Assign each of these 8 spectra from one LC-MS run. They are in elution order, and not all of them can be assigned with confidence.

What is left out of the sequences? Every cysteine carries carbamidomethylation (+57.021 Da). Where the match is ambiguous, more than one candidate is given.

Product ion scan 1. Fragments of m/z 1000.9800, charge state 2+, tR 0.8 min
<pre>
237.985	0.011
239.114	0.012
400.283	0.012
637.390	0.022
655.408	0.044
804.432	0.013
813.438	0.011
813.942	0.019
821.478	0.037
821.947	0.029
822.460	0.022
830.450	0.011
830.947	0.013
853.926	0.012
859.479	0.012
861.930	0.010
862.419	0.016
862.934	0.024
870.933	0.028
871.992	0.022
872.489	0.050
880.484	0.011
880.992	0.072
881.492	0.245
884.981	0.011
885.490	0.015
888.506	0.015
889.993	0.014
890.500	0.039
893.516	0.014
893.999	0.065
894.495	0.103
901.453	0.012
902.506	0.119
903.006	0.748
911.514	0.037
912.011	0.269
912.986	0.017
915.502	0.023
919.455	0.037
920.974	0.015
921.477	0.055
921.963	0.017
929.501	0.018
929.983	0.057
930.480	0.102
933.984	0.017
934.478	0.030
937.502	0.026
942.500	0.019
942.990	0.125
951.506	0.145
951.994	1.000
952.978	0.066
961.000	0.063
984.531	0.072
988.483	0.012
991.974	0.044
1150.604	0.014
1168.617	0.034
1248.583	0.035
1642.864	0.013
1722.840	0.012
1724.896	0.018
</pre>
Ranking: {"THTTALAGR[+6.0201]S[+79.9663]PS[+79.9663]PASGR[+6.0201]R[+6.0201]": "tentative", "THTTALAGR[+6.0201]S[+79.9663]PSPAS[+79.9663]GR[+6.0201]R[+6.0201]": "speculative"}
The fragments leave the site open.
From protein: Serine/arginine repetitive matrix protein 2 (SRRM2, Q9UQ35)
Protein positions: 286-303
Observed mass: 1999.945 Da
Ions assigned (top candidate): b2 239.11, y3 400.28, y6-H2O 637.39, y6 655.41, y8-H3PO4 821.48, b17-H3PO4^2 861.93, y8-H2O 901.45, b9 915.50, y8 919.46, precursor-H3PO4^2 951.99, b10-H3PO4 984.53, y9-H3PO4 988.48, precursor-H2O^2 991.97, y10-H3PO4 1150.60, y10 1248.58, b17-H3PO4 1722.84

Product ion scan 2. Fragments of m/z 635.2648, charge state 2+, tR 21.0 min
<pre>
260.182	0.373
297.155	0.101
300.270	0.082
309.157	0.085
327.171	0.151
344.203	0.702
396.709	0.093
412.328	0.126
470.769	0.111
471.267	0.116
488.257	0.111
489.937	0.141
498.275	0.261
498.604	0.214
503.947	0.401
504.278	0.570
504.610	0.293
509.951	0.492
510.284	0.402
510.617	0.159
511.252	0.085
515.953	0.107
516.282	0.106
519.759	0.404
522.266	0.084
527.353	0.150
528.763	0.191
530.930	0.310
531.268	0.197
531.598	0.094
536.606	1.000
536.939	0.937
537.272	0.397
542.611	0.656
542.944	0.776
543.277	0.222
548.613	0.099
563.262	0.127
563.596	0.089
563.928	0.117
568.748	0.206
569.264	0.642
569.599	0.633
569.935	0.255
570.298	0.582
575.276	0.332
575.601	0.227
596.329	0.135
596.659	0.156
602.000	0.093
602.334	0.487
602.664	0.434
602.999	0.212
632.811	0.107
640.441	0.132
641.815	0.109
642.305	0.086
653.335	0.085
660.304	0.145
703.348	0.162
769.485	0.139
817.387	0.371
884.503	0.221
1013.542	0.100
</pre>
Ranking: {"DGS[+79.9663]LNQSSGYR[+6.0201]": "fair"}
Observed mass: 1268.515 Da
Ions assigned: y2-NH3 327.17, y2 344.20, y4 488.26, y10-H3PO4^2 528.76, y10-H2O^2 568.75, y6 703.35, y7 817.39

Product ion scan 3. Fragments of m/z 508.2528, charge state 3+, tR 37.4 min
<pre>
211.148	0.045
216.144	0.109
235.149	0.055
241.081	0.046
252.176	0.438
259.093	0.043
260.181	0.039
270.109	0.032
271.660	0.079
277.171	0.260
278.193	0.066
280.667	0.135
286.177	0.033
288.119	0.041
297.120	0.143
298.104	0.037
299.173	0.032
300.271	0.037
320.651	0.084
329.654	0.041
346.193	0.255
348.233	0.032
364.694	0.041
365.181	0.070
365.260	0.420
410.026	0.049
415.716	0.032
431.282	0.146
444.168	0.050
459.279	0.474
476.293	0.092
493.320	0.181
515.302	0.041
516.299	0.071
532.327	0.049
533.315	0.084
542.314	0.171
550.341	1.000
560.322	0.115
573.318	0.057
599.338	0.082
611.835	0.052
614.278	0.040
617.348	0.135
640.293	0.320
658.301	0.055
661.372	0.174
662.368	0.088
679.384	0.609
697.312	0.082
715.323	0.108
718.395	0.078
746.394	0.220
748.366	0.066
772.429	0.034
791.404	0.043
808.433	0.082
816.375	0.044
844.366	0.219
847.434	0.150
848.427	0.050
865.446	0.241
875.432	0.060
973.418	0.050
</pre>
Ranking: {"R[+6.0201]NS[+79.9663]LTGEEGQLAR[+6.0201]": "firm"}
Elemental formula: C45[13C]12H100N21O25P
Error: +1.7 ppm
From protein: Sphingosine-1-phosphate phosphatase 1 (SGPP1, Q9BX95)
Protein positions: 110-122
Observed mass: 1521.737 Da
Residues whose order the peaks leave open: R1-N2, L4-T5, A12-R13
Ions assigned: y2-NH3 235.15, internal EE-H2O 241.08, y2 252.18, internal EE 259.09, internal TGE-H2O 270.11, b2 277.17, b5-H3PO4^2 280.67, internal TGE 288.12, internal GQL 299.17, b5-H2O^2 320.65, b5^2 329.65, b3-H3PO4 346.19, y3-NH3 348.23, y3 365.26, b3 444.17, b4-H3PO4 459.28, y4-NH3 476.29, y4 493.32, y5-NH3 533.32, y5 550.34, b5-H3PO4 560.32, b6-H3PO4 617.35, b5-H2O 640.29, b5 658.30, y6-H2O 661.37, y6 679.38, b6-H2O 697.31, b6 715.32, b7-H3PO4 746.39, y7-NH3 791.40, y7 808.43, a7 816.38, b7 844.37, y8-H2O 847.43, y8-NH3 848.43, y8 865.45, b8-H3PO4 875.43, b8 973.42

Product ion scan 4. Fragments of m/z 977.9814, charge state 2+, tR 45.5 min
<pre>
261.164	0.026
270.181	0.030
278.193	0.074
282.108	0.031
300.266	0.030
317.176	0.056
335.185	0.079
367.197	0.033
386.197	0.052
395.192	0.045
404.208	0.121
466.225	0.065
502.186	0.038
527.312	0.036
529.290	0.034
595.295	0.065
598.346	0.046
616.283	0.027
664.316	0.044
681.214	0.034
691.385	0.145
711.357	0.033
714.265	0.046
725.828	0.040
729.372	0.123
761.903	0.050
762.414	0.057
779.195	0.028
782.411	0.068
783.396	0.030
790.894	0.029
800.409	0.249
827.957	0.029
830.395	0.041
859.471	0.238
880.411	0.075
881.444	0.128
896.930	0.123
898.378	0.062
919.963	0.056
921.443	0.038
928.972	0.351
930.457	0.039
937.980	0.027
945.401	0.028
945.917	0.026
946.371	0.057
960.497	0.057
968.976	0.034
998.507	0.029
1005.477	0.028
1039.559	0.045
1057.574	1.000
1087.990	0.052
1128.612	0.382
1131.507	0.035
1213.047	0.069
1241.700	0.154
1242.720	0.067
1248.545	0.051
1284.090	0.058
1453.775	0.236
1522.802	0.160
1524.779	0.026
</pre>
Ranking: {"SDK[+4.0251]S[+79.9663]PDLAPTPAPQSTPR[+6.0201]": "firm"}
Elemental formula: C73[13C]6H126[2H]4N23O32P
Error: +2.1 ppm
From protein: Eukaryotic translation initiation factor 2A (EIF2A, Q9BY44)
Protein positions: 503-520
Observed mass: 1953.948 Da
Residues whose order the peaks leave open: S1-K3, P5-D6, P9-T10, P13-T16, P17-R18
Ions assigned: y2-NH3 261.16, y2 278.19, b3-H2O 317.18, b3 335.19, internal APTP 367.20, b4-H3PO4 404.21, b4 502.19, y10^2 529.29, b6-H3PO4 616.28, y6 691.39, b6 714.27, b7-H3PO4 729.37, y15-H3PO4^2 761.90, y7 762.41, b8-H3PO4 800.41, y16-H3PO4^2 827.96, y8 859.47, b8 898.38, precursor-H2O^2 968.98, b10-H3PO4 998.51, y10-H2O 1039.56, y10 1057.57, y11 1128.61, y12 1241.70, y14 1453.78, y15-H3PO4 1522.80

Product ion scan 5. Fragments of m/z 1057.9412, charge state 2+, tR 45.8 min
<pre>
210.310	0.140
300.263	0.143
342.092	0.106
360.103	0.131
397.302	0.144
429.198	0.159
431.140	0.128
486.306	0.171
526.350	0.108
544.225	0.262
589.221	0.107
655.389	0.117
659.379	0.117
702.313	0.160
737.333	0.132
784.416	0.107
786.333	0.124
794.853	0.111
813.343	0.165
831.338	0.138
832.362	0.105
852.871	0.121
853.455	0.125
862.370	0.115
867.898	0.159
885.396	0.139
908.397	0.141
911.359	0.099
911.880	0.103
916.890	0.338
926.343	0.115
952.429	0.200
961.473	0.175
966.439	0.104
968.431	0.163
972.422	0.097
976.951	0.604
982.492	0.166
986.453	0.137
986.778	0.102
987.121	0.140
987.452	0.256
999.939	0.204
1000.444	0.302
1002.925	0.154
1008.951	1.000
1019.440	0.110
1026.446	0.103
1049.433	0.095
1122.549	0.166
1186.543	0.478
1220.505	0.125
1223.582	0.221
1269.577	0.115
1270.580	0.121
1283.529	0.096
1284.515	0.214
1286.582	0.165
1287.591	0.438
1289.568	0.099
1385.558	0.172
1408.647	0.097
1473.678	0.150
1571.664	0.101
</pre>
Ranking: {"LAEDDWTGM[+15.9949]ES[+79.9663]EEENK[+4.0251]K[+4.0251]": "firm"}
Elemental formula: C83H120[2H]8N21O39PS
Error: +1.9 ppm
From protein: Snurportin-1 (SNUPN, O95149)
Protein positions: 65-81
Observed mass: 2113.868 Da
Residues whose order the peaks leave open: L1-D4, G8-S11, N15-K17
Ions assigned: internal EDD-H2O 342.09, internal EDD 360.10, y3 397.30, b4 429.20, internal AEDD 431.14, y4 526.35, b5 544.23, y5 655.39, y12-H3PO4^2 737.33, y6 784.42, y12^2 786.33, y13-H3PO4^2 794.85, b7-H2O 813.34, b7 831.34, y7-H3PO4 853.46, y15-H3PO4^2 916.89, y8-H3PO4 982.49, precursor-H3PO4^2 1008.95, precursor-NH3^2 1049.43, y10-H3PO4 1186.54, y10 1284.52, y11-H3PO4 1287.59, y11 1385.56, y12-H3PO4 1473.68, y12 1571.66

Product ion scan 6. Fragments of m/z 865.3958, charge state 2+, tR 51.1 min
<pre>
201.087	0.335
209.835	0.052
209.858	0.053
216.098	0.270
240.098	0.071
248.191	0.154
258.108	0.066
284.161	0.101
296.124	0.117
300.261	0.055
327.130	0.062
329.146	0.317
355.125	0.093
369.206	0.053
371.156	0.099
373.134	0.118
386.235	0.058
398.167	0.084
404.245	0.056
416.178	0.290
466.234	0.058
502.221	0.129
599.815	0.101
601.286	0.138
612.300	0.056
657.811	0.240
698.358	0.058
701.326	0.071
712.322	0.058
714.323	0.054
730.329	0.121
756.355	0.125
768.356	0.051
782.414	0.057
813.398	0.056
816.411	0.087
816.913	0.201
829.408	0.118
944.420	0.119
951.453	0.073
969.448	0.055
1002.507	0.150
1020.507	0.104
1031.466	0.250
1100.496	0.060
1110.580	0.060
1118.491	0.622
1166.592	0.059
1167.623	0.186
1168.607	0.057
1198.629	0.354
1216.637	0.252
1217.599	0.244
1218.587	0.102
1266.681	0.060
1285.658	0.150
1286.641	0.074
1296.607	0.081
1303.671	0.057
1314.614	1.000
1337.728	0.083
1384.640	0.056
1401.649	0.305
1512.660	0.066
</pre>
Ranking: {"AEQSPVSSDVEVSS[+79.9663]PK[+4.0251]": "good", "AEQSPVSSDVEVS[+79.9663]SPK[+4.0251]": "speculative"}
The fragments leave the site open.
Elemental formula: C68H109[2H]4N18O32P
Error: +0.8 ppm
From protein: Zinc finger protein 423 (ZNF423, Q2M1K9)
Protein positions: 601-616
Observed mass: 1728.777 Da
Residues whose order the peaks leave open: A1-E2, P5-V6, S13-S14, P15-K16
Ions assigned (top candidate): b2 201.09, internal QS 216.10, internal EQ-H2O 240.10, y2 248.19, internal EQ 258.11, internal SPV 284.16, b3 329.15, b4-H2O 398.17, y4-H3PO4 404.25, b4 416.18, y4 502.22, y5 601.29, b6 612.30, y12^2 657.81, y13^2 701.33, y6-H2O 712.32, y6 730.33, y14-H2O^2 756.36, b8-H2O 768.36, precursor-H3PO4^2 816.41, y7 829.41, y8 944.42, y10-H3PO4 1020.51, y9 1031.47, y10 1118.49, y12-H3PO4 1216.64, y12-H2O 1296.61, y13-H3PO4 1303.67, y12 1314.61, y13 1401.65

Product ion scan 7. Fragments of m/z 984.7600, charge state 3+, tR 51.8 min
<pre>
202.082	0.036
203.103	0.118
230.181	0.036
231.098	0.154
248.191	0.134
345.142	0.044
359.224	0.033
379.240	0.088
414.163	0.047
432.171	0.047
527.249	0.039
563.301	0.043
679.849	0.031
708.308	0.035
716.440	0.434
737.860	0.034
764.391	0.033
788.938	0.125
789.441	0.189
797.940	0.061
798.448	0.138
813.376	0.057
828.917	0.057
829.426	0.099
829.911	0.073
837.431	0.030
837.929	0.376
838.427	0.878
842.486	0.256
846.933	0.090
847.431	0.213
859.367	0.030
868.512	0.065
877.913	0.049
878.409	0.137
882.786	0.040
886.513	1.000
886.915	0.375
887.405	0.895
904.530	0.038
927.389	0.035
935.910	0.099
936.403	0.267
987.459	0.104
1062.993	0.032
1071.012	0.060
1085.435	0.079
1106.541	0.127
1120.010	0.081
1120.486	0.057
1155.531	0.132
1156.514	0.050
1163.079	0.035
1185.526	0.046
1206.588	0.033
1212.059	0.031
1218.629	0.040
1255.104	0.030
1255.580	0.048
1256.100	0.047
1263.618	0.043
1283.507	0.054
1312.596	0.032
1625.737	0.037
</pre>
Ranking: {"TENSLANENQQPIK[+4.0251]S[+79.9663]EPES[+79.9663]EGEEPK[+4.0251]": "firm"}
Elemental formula: C114H176[2H]8N32O55P2
Error: +0.7 ppm
From protein: Lysine-specific demethylase 2B (KDM2B, Q8NHM5)
Protein positions: 961-985
Observed mass: 2951.258 Da
Residues whose order the peaks leave open: T1-E2, L5-E16, P17-E20, G21-E23, P24-K25
Ions assigned: a2 203.10, y2-H2O 230.18, b2 231.10, y2 248.19, b3 345.14, y3-H2O 359.22, b4-H2O 414.16, b4 432.17, b5-H2O 527.25, y5 563.30, y12-H3PO4^2 708.31, y14-H3PO4^2 813.38, y9-H3PO4 987.46, y18-H3PO4^2 1062.99, y9 1085.44, y19-H3PO4^2 1120.01, y20-H3PO4^2 1155.53, y21-H3PO4^2 1212.06, y22-H3PO4^2 1255.58, y11-H3PO4 1283.51, y23-H3PO4^2 1312.60, y14-H3PO4 1625.74

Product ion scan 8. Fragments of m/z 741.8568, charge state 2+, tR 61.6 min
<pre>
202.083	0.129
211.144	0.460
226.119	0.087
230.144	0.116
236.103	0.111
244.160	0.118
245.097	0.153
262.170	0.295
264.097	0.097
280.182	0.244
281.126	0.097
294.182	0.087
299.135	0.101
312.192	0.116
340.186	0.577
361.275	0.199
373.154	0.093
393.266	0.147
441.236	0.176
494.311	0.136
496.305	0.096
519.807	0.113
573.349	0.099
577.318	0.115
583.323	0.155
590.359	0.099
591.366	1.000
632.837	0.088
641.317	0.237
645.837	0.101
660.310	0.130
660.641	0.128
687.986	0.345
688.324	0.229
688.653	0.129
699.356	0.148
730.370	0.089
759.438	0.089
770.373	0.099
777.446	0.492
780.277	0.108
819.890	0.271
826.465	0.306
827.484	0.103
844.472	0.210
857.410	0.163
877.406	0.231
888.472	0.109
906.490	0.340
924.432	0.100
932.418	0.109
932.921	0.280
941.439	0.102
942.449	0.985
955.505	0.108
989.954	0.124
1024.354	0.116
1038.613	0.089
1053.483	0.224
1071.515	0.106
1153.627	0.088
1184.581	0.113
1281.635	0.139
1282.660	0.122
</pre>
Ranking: {"NSPLEPDTST[+79.9663]PLK[+4.0251]": "fair", "NSPLEPDTS[+79.9663]TPLK[+4.0251]": "speculative", "NSPLEPDT[+79.9663]STPLK[+4.0251]": "speculative"}
The fragments leave the site open.
From protein: Histone acetyltransferase KAT6A (KAT6A, Q92794)
Protein positions: 1135-1147
Observed mass: 1481.699 Da
Ions assigned (top candidate): b2 202.08, b3-H2O 281.13, b3 299.14, internal PLE 340.19, y3 361.28, y11^2 641.32, y6 730.37, y8-H3PO4 844.47, y8-H2O 924.43, y8 942.45, y9-H2O 1053.48, y10 1184.58, y11 1281.64

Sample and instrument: In terms of species, the sample is from Homo sapiens. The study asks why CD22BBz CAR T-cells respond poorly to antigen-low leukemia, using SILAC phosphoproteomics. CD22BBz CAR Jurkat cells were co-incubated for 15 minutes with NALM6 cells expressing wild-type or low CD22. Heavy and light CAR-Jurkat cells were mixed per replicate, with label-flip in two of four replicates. Experimental condition: strain: Jurkat (CD22BBz CAR clone) co-incubated with NALM6; material: cells; time: 15 min co-incubation; extract: phosphopeptides (TiO2 and Fe-NTA enrichment); fraction: high pH fraction 5. The protease here was trypsin. Instrument: Q Exactive HF-X, HCD.